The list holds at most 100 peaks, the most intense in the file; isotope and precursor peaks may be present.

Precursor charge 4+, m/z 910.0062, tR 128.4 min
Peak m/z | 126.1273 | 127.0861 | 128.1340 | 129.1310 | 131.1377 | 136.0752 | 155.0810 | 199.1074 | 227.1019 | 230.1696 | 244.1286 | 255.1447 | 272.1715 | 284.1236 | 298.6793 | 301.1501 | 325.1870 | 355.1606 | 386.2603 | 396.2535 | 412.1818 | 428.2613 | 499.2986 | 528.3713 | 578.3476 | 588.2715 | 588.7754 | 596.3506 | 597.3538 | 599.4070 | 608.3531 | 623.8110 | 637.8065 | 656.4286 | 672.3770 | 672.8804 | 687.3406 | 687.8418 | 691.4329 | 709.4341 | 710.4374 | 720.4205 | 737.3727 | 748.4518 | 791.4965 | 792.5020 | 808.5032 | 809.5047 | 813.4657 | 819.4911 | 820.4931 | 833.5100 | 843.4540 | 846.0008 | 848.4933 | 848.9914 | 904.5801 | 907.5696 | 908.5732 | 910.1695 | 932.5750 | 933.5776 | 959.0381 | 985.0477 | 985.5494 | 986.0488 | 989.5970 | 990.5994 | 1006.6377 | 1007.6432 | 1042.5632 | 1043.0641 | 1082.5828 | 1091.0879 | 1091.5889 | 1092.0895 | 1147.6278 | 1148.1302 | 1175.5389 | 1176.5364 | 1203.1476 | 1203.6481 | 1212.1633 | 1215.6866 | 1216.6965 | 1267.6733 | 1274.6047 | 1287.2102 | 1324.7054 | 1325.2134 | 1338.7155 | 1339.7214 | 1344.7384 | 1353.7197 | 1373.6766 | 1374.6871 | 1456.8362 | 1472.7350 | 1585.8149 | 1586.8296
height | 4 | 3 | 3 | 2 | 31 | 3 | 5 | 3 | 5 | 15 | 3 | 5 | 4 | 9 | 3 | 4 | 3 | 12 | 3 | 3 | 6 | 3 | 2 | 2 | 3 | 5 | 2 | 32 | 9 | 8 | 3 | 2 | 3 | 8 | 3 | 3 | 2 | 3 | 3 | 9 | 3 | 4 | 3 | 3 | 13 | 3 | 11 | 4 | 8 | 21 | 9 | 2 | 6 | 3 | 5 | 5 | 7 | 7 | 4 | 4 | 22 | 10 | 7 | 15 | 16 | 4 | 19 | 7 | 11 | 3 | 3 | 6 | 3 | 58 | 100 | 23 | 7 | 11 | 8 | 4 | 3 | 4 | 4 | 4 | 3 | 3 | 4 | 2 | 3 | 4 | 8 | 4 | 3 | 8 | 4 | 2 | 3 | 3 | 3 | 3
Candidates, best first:
1. AAVK[+229.1629]GYLGPEQLPDC[+57.0215]LK[+229.1629]GC[+57.0215]DVVVIPAGVPR (99%)
Calculated mass: 3635.9937 Da | Precursor mass error: +0.5 ppm | Backbone bonds with an ion: 20 of 29 | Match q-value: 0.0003 | Protein's organism: Felis catus | Neutral mass: 3635.996 Da | Order taken from the database: A1-K4, P9-E10, C15-L16, G18-D20, G27-V28, P29-R30
Peak annotations:
1091.5889  y_18++ 13C
1091.0879  y_18++
596.3506  y_6
131.1377  reporter ion
1092.0895  y_18++ 13C2
932.5750  b_7
819.4911  b_6
989.5970  b_8
985.5494  y_16++ 13C
985.0477  y_16++
230.1696  cleaved tag
791.4965  a_6
355.1606  int(PEQ)
1148.1302  y_19++ 13C
808.5032  y_8
1006.6377  y_10
933.5776  b_7 13C
709.4341  y_7
597.3538  y_6 13C
284.1236  int(GPE)
820.4931  b_6 13C
656.4286  b_5
599.4070  b_4
1338.7155  y_13
990.5994  b_8 13C
907.5696  y_9
1147.6278  y_19++
904.5801  a_7
843.4540  int(PDC[+57.0215]LK[+229.1629])
1043.0641  y_17++ 13C
412.1818  int(GPEQ)
227.1019  int(PE)
848.4933  y_14++
255.1447  y_2-NH3
155.0810  int(GP)
848.9914  y_14++ 13C
1339.7214  y_13 13C
1325.2134  y_22++ 13C
809.5047  y_8 13C
1215.6866  b_10
272.1715  y_2
126.1273  reporter ion
1203.6481  y_20-NH3++ 13C
986.0488  y_16++ 13C2
908.5732  y_9 13C
710.4374  y_7 13C
136.0752  imm(Y)
792.5020  a_6 13C
1007.6432  y_10 13C
1216.6965  b_10 13C
428.2613  y_4
127.0861  int(GP-CO)
608.3531  b_10++
298.6793  y_6++
128.1340  reporter ion
1203.1476  y_20-NH3++
199.1074  int(PE-CO)
672.3770  b_11++
672.8804  b_11++ 13C
325.1870  int(PAGV)
1267.6733  y_21-NH3++
691.4329  int(K[+229.1629]GYL)
1324.7054  y_22++
1082.5828  y_18-NH3++
1456.8362  b_12
578.3476  int(K[+229.1629]GY)
1042.5632  y_17++
129.1310  reporter ion
528.3713  int(AVK[+229.1629])
499.2986  y_5

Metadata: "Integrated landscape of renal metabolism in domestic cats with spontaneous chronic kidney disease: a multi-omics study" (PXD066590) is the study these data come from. Derived from Felis catus. Experimental condition: material: kidney medulla. Protease: trypsin. The instrument used was Orbitrap Fusion Lumos.